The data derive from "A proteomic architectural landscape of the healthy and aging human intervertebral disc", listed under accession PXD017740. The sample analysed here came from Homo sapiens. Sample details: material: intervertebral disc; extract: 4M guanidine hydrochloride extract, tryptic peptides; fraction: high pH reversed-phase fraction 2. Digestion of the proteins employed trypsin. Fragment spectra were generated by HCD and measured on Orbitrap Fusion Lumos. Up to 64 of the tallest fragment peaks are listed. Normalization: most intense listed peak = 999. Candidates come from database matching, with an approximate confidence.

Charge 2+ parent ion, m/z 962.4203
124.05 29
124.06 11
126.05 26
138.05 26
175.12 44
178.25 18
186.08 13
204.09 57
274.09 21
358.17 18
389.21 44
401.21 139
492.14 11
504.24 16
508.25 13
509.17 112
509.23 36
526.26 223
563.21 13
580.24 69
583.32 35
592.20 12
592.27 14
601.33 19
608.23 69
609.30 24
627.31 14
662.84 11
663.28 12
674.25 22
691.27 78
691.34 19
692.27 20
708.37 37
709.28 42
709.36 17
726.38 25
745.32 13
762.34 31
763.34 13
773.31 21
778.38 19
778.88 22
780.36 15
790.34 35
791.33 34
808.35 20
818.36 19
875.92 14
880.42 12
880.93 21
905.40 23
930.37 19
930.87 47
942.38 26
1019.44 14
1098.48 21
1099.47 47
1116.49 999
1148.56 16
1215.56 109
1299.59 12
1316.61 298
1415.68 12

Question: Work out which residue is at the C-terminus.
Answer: It is arginine (R).

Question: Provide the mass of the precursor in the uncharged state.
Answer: By the relation M = (m/z − 1.00728) × 2, M is 1922.826 Da.

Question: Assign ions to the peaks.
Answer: 175.12: y1 +R, 389.21: y3 +VD, 504.24: y4 +D, 818.36: y7 +GQE, 1116.49: y10 +PNS, 1215.56: y11 +V, 1316.61: y12 +T, 1415.68: y13 +V, 358.17: b3 +KDN, 509.17: b4 +C(+47.98), 608.23: b5 +V, 709.28: b6 +T, 808.35: b7 +V, 905.40: b8 +P, 1019.44: b9 +N, 1098.48: y10-H2O, 1099.47: y10-NH3, 1299.59: y12-NH3, 492.14: b4-NH3, 691.27: b6-H2O, 790.34: b7-H2O, 791.33: b7-NH3, 580.24: a5

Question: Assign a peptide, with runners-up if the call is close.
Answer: KDNC(+47.98)VTVPNSGQEDVDR
Confidence: 90%
Alternatives: none

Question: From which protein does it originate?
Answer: Cartilage oligomeric matrix protein (COMP, P49747), residues 289 to 305.

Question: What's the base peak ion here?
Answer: mz=1116.49; ion=y10; description=the last 10 residues (PNSGQEDVDR), charge 1+

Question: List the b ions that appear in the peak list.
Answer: b3, b4, b5, b6, b7, b8 and b9.

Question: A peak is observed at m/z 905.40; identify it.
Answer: Ion: b8. m/z: 905.40. Corresponds to the first 8 residues (KDNCVTVP), charge 1+.